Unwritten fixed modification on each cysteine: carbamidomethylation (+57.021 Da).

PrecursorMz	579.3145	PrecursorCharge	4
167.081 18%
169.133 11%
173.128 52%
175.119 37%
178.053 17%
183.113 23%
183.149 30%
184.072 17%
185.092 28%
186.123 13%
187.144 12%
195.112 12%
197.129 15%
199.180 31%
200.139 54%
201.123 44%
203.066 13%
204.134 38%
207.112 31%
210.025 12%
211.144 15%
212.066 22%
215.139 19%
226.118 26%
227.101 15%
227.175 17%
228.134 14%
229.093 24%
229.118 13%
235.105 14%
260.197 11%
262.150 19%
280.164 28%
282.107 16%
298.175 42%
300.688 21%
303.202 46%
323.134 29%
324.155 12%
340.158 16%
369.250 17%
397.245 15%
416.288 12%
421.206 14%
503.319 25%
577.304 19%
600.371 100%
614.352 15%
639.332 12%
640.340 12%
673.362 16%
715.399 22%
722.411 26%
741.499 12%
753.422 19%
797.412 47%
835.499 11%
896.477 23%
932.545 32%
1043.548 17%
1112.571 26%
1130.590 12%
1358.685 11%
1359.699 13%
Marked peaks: y2 at 204.13, y3 at 303.20, y4 at 416.29, y5 at 503.32, y6 at 600.37, y6++ at 300.69, y7 at 715.40, b2 at 229.09, b10++ at 577.30, y2-H2O at 186.12, b2-NH3 at 212.07, b3-NH3 at 340.16, int. PLS-H2O at 280.16, int. PLS at 298.18, int. PSIV at 397.25
Likeliest peptide: NNKPLSDRLDVFSLDPSIVGK (strong)
Mods: none; Elemental formula: C102H168N28O33; Cleavages seen: 8 of 20; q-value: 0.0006; Order not fixed by the main ion series: K3-D10, V11-L14, G20-K21

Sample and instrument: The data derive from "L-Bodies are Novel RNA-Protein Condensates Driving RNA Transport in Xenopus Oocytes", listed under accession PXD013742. Sample: Xenopus laevis. The digest was prepared with trypsin. The experiment used Q Exactive as its mass spectrometer.